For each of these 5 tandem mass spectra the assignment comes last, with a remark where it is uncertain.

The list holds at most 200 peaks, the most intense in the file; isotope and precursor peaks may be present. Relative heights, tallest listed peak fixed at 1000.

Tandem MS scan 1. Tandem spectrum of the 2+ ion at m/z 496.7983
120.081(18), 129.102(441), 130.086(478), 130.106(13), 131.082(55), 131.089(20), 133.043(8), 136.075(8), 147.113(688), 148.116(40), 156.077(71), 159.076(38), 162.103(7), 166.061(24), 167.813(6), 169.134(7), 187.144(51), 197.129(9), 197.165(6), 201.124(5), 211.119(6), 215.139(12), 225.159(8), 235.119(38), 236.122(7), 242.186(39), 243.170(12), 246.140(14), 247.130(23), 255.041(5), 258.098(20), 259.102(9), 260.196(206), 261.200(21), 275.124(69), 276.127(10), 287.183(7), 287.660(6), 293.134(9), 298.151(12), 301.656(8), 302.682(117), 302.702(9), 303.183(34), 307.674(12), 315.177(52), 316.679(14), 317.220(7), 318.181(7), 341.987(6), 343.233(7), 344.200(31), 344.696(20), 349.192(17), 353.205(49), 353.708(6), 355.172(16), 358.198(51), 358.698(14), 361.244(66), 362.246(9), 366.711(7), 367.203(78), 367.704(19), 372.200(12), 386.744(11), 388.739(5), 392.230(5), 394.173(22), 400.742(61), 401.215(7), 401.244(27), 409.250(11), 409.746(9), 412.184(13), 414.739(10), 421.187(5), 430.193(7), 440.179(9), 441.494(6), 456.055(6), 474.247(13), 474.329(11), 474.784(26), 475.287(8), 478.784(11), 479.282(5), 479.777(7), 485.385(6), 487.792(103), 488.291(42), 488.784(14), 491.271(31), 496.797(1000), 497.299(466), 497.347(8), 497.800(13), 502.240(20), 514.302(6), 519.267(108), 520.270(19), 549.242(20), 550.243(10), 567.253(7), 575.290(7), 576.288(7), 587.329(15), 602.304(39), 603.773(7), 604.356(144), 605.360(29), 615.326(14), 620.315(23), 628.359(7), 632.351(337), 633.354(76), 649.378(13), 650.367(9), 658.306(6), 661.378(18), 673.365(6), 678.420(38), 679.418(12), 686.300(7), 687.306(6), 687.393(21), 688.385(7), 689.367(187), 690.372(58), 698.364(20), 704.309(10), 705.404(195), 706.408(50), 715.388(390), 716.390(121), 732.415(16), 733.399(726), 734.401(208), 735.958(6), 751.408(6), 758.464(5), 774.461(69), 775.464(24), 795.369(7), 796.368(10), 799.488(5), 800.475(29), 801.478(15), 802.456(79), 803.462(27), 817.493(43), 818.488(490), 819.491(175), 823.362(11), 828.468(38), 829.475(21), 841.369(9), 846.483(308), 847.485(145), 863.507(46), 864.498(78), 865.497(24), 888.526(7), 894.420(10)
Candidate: SARGFLTLK (90%)
Intensity explained: 80% | Source protein: Eukaryotic translation initiation factor 3 subunit H (LOC113501042, A0A7E5WAY5) | Location: 137-145 | Stretches of unproven order: S1-A2
Annotated peaks: {"147.113": "y1", "260.196": "y2", "361.244": "y3", "474.329": "y4", "678.420": "y6", "159.076": "b2", "315.177": "b3", "372.200": "b4", "519.267": "b5", "632.351": "b6", "316.679": "b6++", "733.399": "b7", "367.203": "b7++", "846.483": "b8", "129.102": "y1-H2O", "130.086": "y1-NH3", "242.186": "y2-H2O", "243.170": "y2-NH3", "343.233": "y3-H2O", "817.493": "y7-NH3", "409.250": "y7-NH3++", "888.526": "y8-NH3", "298.151": "b3-NH3", "355.172": "b4-NH3", "502.240": "b5-NH3", "615.326": "b6-NH3", "307.674": "b6-H2O++", "715.388": "b7-H2O", "358.198": "b7-H2O++", "828.468": "b8-H2O", "414.739": "b8-H2O++", "131.082": "a2", "287.183": "a3", "491.271": "a5", "604.356": "a6", "705.404": "a7", "818.488": "a8", "487.792": "prec-H2O++", "496.797": "prec++", "187.144": "internal-LT-CO", "197.129": "internal-LT-H2O", "215.139": "internal-LT", "318.181": "internal-GFL", "475.287": "internal-FLTL", "120.081": "immonium F", "130.106": "y1-H2O iso1", "131.089": "y1-NH3 iso1", "148.116": "y1 iso1", "261.200": "y2 iso1", "358.698": "b7-H2O++ iso1", "362.246": "y3 iso1", "367.704": "b7++ iso1", "488.291": "prec-H2O++ iso1", "497.299": "prec++ iso1", "497.800": "prec++ iso2", "520.270": "b5 iso1", "605.360": "a6 iso1", "633.354": "b6 iso1", "679.418": "y6 iso1", "706.408": "a7 iso1", "716.390": "b7-H2O iso1", "734.401": "b7 iso1", "819.491": "a8 iso1", "829.475": "b8-H2O iso1", "847.485": "b8 iso1"}

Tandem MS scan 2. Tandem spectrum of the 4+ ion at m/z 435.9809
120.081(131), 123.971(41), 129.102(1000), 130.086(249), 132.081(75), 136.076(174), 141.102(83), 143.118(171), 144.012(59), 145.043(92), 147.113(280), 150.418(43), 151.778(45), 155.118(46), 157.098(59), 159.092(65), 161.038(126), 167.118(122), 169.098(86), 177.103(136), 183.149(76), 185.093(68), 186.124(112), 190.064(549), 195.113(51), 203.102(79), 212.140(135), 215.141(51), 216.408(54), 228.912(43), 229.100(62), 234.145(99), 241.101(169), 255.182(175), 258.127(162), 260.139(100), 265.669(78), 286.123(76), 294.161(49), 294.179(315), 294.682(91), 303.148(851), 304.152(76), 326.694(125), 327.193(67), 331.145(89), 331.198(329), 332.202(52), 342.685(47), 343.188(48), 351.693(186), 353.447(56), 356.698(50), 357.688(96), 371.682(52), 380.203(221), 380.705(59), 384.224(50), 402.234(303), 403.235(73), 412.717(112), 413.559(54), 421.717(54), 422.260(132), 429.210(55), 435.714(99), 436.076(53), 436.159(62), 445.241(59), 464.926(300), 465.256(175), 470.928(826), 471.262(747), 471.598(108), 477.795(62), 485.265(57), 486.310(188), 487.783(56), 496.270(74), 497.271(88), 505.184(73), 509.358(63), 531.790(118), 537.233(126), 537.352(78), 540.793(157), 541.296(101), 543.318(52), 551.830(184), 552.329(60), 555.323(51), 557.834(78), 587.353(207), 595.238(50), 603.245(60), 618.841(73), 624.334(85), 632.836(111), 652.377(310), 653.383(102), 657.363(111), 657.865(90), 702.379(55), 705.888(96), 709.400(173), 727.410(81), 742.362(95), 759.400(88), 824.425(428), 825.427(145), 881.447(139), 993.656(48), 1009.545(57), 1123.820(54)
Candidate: unidentified

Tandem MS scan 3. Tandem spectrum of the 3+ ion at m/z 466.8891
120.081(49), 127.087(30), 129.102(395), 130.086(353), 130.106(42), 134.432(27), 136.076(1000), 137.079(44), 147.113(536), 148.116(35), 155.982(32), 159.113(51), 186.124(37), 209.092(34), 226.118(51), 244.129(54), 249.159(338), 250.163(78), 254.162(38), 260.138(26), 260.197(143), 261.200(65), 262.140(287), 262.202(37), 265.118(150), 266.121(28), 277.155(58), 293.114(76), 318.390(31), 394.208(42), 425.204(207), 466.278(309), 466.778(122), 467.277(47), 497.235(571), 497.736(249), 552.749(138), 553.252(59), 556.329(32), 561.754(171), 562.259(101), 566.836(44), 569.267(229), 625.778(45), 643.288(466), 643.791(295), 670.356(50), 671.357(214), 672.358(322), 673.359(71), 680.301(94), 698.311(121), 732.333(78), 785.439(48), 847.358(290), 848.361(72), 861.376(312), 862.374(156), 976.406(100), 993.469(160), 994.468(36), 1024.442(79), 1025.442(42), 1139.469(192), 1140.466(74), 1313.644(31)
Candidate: LYEPREADYDK (95%)
Intensity explained: 64% | Source protein: [histone H3]-lysine(4) N-trimethyltransferase (LOC113503142, A0A7E5WK94) | Location: 1214-1224 | Stretches of unproven order: P4-D8
Annotated peaks: {"147.113": "y1", "262.140": "y2", "425.204": "y3", "993.469": "y8", "497.235": "y8++", "561.754": "y9++", "643.288": "y10++", "277.155": "b2", "569.267": "b9++", "129.102": "y1-H2O", "130.086": "y1-NH3", "244.129": "y2-H2O", "552.749": "y9-H2O++", "249.159": "a2", "254.162": "internal-PR", "265.118": "internal-YE-CO", "293.114": "internal-YE", "732.333": "internal-PREADY", "136.076": "immonium Y", "130.106": "y1-H2O iso1", "137.079": "immonium Y iso1", "148.116": "y1 iso1", "250.163": "a2 iso1", "266.121": "internal-YE-CO iso1", "497.736": "y8++ iso1", "553.252": "y9-H2O++ iso1", "562.259": "y9++ iso1", "643.791": "y10++ iso1", "994.468": "y8 iso1"}

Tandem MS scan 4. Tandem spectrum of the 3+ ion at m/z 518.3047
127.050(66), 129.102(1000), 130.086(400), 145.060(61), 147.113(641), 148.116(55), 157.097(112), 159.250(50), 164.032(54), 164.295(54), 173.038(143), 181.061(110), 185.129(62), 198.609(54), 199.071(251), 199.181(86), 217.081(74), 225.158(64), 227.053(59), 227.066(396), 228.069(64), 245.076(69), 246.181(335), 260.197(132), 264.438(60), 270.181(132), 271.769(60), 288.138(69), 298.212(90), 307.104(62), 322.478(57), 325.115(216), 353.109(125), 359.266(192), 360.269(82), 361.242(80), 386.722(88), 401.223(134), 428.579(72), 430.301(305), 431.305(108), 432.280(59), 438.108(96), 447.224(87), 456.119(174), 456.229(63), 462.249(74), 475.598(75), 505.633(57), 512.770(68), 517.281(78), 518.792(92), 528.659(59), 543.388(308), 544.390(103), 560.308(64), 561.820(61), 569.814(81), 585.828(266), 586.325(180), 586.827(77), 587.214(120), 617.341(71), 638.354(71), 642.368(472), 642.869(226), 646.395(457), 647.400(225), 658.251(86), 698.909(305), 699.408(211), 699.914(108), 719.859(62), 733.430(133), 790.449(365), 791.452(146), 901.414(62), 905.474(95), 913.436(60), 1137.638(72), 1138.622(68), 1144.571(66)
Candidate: GVILSHRNMLATLK (99%)
Intensity explained: 44% | Source protein: long-chain-fatty-acid--CoA ligase (LOC113493061, A0A7E5VEC6) | Location: 300-313 | Stretches of unproven order: G1-V2, S5-R7, N8-L10
Annotated peaks: {"147.113": "y1", "260.197": "y2", "361.242": "y3", "432.280": "y4", "790.449": "y7", "585.828": "y10++", "642.368": "y11++", "428.579": "y11+++", "698.909": "y12++", "157.097": "b2", "270.181": "b3", "130.086": "y1-NH3", "386.722": "y7-H2O++", "638.354": "b12-H2O++", "129.102": "a2", "185.129": "internal-LA", "148.116": "y1 iso1", "586.325": "y10++ iso1", "586.827": "y10++ iso2", "642.869": "y11++ iso1", "699.408": "y12++ iso1", "699.914": "y12++ iso2", "791.452": "y7 iso1"}

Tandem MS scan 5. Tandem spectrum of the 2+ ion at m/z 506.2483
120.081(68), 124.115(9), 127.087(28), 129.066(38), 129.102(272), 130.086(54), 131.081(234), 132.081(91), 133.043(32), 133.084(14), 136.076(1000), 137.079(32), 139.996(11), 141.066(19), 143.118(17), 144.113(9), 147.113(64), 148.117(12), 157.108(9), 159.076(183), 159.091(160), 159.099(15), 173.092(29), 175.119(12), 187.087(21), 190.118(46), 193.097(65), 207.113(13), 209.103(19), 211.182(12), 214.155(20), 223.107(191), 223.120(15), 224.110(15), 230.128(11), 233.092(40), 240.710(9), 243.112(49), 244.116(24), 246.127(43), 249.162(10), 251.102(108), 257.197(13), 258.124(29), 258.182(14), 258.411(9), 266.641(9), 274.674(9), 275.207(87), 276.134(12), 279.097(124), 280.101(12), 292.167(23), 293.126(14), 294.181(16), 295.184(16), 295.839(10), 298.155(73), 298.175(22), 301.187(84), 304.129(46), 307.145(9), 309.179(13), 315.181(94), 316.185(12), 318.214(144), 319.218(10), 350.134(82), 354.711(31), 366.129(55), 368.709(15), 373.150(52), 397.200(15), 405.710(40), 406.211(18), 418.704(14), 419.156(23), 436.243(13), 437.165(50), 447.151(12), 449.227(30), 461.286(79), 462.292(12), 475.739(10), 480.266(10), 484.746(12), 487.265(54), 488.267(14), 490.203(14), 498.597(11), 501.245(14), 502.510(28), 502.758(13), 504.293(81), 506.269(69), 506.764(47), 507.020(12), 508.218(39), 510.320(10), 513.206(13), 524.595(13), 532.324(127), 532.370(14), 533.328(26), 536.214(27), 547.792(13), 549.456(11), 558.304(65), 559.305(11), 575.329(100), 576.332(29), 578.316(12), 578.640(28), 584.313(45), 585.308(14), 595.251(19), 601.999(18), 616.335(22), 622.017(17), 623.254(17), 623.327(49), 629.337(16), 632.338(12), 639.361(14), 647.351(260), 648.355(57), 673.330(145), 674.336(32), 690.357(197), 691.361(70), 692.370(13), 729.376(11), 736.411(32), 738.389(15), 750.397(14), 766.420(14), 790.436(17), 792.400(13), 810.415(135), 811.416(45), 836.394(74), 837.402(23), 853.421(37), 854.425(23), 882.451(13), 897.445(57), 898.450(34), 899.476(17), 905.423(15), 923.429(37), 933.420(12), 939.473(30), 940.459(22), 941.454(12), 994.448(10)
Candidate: no confident match

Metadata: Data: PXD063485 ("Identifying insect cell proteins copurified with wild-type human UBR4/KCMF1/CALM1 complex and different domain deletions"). The sample was sourced from Trichoplusia ni. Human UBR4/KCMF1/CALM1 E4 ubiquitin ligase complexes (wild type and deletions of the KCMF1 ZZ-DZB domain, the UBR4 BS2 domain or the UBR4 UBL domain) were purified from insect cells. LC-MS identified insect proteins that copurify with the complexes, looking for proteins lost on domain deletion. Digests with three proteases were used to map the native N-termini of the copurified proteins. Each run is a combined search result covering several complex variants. Conditions of this sample: strain: High Five cells; material: purified recombinant human UBR4/KCMF1/CALM1 complex with copurified insect proteins; extract: HisTrap affinity and size-exclusion purification. Peptides were produced with trypsin as the protease. The instrument in this experiment was Orbitrap Exploris 480; ions were fragmented by HCD.